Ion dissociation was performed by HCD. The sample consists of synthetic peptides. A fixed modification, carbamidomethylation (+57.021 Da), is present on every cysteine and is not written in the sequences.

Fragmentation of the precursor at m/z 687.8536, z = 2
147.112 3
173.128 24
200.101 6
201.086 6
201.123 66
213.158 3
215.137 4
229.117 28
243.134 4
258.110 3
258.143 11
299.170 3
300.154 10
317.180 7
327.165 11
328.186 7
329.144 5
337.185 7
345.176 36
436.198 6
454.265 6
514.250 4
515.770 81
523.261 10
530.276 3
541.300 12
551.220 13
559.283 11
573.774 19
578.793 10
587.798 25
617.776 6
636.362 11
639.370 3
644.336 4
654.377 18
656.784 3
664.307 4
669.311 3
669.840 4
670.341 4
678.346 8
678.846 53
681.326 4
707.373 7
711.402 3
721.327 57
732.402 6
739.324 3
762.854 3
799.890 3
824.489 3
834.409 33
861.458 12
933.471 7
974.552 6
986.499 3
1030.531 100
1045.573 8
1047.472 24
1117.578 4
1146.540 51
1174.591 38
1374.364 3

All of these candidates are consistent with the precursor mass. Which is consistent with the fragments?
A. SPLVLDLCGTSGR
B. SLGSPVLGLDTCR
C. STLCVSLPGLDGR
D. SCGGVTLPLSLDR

Candidate B.

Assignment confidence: 99%
Annotation:
a2: 173.13
b2: 201.12
int VL: 213.16
int LD: 229.12
b3: 258.14
a4: 317.18
b4-H2O: 327.17
b4: 345.18
y3: 436.20
y9++: 515.77
b6: 541.30
y4: 551.22
y10++: 559.28
y11-H2O++: 578.79
y11++: 587.80
b7-H2O: 636.36
y12++: 644.34
b7: 654.38
y5: 664.31
p-H2O++: 678.85
b8: 711.40
y6: 721.33
b9: 824.49
y7: 834.41
y8: 933.47
y9: 1030.53
y10: 1117.58
y11: 1174.59